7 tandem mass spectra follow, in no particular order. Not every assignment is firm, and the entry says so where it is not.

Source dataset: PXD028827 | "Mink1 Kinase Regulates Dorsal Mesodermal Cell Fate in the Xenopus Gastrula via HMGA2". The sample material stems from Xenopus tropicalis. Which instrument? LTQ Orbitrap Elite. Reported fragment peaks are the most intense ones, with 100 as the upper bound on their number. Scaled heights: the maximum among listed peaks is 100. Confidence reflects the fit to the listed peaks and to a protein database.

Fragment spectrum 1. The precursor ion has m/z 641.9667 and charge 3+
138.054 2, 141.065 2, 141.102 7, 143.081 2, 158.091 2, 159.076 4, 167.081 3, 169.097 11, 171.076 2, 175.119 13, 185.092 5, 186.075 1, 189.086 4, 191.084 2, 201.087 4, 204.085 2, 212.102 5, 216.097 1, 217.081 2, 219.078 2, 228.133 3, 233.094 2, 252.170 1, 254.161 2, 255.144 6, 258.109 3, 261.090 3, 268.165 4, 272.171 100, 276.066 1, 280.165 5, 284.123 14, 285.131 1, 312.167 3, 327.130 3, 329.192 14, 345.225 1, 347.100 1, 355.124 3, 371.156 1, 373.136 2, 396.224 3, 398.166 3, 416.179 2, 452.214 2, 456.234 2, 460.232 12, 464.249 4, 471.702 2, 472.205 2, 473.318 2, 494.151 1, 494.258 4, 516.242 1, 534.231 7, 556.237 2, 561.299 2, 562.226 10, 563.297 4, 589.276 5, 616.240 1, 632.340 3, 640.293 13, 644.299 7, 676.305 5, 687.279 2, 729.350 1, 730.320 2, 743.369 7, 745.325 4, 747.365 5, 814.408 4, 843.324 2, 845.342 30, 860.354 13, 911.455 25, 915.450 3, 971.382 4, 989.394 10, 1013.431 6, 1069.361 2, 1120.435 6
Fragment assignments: y2 = 272.171, b8 = 845.342, y8 = 911.455, int(PAD) = 284.123, int(PAVQED) = 640.293, y1 = 175.119, int(PA) = 169.097, b5 = 562.226, a5 = 534.231, y5 = 644.299, y6 = 743.369, int(PA-CO) = 141.102, b10 = 1013.431, y2-NH3 = 255.144, b8-H3PO4 = 747.365, b2 = 185.092, y11-NH3²⁺ = 589.276, y7 = 814.408, int(PLPAD) = 494.258, int(PAV) = 268.165, b5-H3PO4 = 464.249, int(QE) = 258.109, b2-H2O = 167.081, b10-H3PO4 = 915.450, b7-H3PO4 = 632.340, int(PAVQ) = 396.224, int(QED-H2O) = 355.124, int(VQ) = 228.133, b6-H3PO4 = 561.299, int(QED) = 373.136, int(VQED) = 472.205, y8²⁺ = 456.234, b7 = 730.320, y2-H2O = 254.161, y1-NH3 = 158.091, int(PADPA) = 452.214, y4 = 516.242, int(PAD)+i = 285.131
Putative peptide: SPS[Phospho]PLPADPAPAVQEDPR
Conf.: 0.65
Other contenders: S[Phospho]PSPLPADPAPAVQEDPR, 0.30
The site of the modification is ambiguous.

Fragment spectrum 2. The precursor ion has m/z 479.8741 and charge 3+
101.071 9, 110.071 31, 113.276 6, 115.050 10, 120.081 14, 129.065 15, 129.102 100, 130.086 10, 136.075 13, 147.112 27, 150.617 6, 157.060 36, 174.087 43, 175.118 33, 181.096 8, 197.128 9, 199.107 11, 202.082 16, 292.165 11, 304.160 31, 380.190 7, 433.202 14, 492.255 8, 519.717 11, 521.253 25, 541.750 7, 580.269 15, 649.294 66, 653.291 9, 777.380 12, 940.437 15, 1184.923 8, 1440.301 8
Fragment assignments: y5-H3PO4 = 649.294, a2 = 174.087, y1 = 175.118, y2 = 304.160, y8-H3PO4²⁺ = 521.253, b2 = 202.082, y4 = 580.269, imm(F) = 120.081, y3 = 433.202, imm(Y) = 136.075, y6-H3PO4 = 777.380, int(YK) = 292.165, int(PT) = 199.107, y7²⁺ = 519.717, int(PT-H2O) = 181.096
Putative peptide: NSPTYKS[Phospho]FEER
Conf.: 0.99
Explained intensity: 50%
Bond coverage: 6 of 10
Stretches of unproven order: N1-S2, P3-T4, Y5-S7

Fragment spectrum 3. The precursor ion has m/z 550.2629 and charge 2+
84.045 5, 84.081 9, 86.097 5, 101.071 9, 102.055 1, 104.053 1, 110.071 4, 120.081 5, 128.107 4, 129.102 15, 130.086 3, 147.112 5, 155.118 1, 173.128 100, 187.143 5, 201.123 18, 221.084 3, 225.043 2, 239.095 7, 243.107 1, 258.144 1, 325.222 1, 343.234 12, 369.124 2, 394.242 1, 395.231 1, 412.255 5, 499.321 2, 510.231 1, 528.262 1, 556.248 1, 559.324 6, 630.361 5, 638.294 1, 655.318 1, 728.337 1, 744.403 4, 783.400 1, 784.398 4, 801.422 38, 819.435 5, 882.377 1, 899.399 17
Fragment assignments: a2 = 173.128, y8-H3PO4 = 801.422, b2 = 201.123, y8 = 899.399, y1-H2O = 129.102, y3 = 343.234, imm(K-NH3) = 84.081, y5-H3PO4 = 559.324, imm(F) = 120.081, y4-H3PO4 = 412.255, y6-H3PO4 = 630.361, y1 = 147.112, y7-H3PO4 = 744.403, y1-NH3 = 130.086, y6 = 728.337, y4 = 510.231, int(GNA) = 243.107, y3-H2O = 325.222, b3 = 258.144, y8-NH3 = 882.377
Putative peptide: TVGNAFS[Phospho]PVK
Conf.: 0.99
Explained intensity: 78%
Bond coverage: 6 of 9
Stretches of unproven order: T1-V2, A5-F6, P8-V9

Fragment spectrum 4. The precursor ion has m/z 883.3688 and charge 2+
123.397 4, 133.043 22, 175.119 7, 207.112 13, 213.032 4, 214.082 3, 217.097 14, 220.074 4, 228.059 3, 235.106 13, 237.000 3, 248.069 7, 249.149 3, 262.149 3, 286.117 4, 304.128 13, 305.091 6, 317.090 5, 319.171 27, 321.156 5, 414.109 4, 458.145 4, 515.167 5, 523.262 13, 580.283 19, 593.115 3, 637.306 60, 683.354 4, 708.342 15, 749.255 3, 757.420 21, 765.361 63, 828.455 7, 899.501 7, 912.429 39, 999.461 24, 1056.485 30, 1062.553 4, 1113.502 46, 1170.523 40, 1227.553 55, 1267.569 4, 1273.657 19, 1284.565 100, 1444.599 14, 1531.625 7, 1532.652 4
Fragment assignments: none
Putative peptide: unidentified

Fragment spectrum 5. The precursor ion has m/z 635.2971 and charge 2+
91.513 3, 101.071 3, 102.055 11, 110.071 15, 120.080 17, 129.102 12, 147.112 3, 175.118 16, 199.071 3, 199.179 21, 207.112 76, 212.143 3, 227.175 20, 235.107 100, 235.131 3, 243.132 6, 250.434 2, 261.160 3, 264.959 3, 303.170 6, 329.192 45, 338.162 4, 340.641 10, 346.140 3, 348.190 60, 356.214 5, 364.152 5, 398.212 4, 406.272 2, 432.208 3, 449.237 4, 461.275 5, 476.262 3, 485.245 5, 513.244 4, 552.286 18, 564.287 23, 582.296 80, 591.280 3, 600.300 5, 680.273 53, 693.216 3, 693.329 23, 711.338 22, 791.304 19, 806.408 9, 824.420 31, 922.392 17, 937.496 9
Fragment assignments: b2 = 235.107, y6-H3PO4 = 582.296, a2 = 207.112, b3 = 348.190, y6 = 680.273, y3 = 329.192, y8-H3PO4 = 824.420, y7-H3PO4 = 711.338, int(LL-CO) = 199.179, int(LL) = 227.175, y7-H2O = 791.304, imm(F) = 120.080, y8 = 922.392, y1 = 175.118, imm(E) = 102.055, y6²⁺ = 340.641, int(LE) = 243.132, y5-H3PO4 = 485.245, b4 = 461.275, int(LLE) = 356.214, y4-H3PO4 = 398.212, int(FL) = 261.160
Putative peptide: SFLLEPSS[Phospho]PGR
Conf.: 0.90
Other contenders: SFLLEPS[Phospho]SPGR, 0.05
The site of the modification is ambiguous.
Explained intensity: 78%
Bond coverage: 6 of 10
Stretches of unproven order: S1-F2, P6-S8, P9-G10

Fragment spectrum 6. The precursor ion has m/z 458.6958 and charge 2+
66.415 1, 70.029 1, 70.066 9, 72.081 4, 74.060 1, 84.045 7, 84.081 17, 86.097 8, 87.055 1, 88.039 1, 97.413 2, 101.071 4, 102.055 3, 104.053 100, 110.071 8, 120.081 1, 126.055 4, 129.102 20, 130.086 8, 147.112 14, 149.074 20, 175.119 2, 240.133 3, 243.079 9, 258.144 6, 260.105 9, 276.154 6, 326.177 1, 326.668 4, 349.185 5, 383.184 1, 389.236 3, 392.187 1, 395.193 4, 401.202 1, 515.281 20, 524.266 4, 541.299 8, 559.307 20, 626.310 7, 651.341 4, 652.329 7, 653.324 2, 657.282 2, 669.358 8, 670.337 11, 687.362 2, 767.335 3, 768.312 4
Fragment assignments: imm(M) = 104.053, y1-H2O = 129.102, y5-H3PO4 = 559.307, imm(K-NH3) = 84.081, y1 = 147.112, b2 = 260.105, b2-NH3 = 243.079, imm(L/I) = 86.097, y1-NH3 = 130.086, imm(E-H2O) = 84.045, y2 = 276.154, y2-H2O = 258.144, y6-NH3 = 768.312, imm(Q) = 101.071, imm(E) = 102.055, y6-H2O = 767.335, y3 = 389.236, y6-H3PO4 = 687.362, y5 = 657.282, imm(T) = 74.060
Putative peptide: MQTS[Phospho]LEK
Conf.: 0.50
Other contenders: MQT[Phospho]SLEK, 0.45
The site of the modification is ambiguous.

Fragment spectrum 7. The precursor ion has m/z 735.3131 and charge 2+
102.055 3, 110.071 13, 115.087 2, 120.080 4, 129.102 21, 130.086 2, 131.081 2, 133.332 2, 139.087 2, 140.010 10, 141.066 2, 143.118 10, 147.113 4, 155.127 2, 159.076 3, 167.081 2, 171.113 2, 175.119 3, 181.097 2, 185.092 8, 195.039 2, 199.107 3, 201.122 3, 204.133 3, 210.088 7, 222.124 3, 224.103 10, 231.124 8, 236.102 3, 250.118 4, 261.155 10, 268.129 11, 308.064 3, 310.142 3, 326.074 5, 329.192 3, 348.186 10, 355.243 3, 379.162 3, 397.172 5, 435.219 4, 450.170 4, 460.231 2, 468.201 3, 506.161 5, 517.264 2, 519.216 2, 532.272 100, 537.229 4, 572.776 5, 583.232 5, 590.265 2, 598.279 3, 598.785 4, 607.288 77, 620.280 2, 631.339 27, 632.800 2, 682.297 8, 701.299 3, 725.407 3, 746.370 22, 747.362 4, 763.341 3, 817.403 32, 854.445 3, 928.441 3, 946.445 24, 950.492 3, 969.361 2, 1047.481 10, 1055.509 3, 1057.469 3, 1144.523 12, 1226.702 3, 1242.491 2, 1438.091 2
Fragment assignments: y6 = 532.272, y13-H3PO4²⁺ = 607.288, y9 = 817.403, y7 = 631.339, y10 = 946.445, y8 = 746.370, y1-H2O = 129.102, y3 = 261.155, y4 = 348.186, int(PS) = 185.092, b3 = 326.074, y12²⁺ = 572.776, b5-H2O = 506.161, y5 = 435.219, y8+i = 747.362, y1 = 147.113, b2 = 159.076, b3-H2O = 308.064, y2 = 204.133, y10-H2O = 928.441, imm(E) = 102.055, int(PT) = 199.107, b2-H2O = 141.066, int(PS-H2O) = 167.081, y1-NH3 = 130.086, int(PT-H2O) = 181.097, a2 = 131.081, int(PT-CO) = 171.113
Putative peptide: ASS[Phospho]PTEADVPSSGGK
Conf.: 0.98
Explained intensity: 65%
Bond coverage: 12 of 14
Stretches of unproven order: A1-S2, P4-T5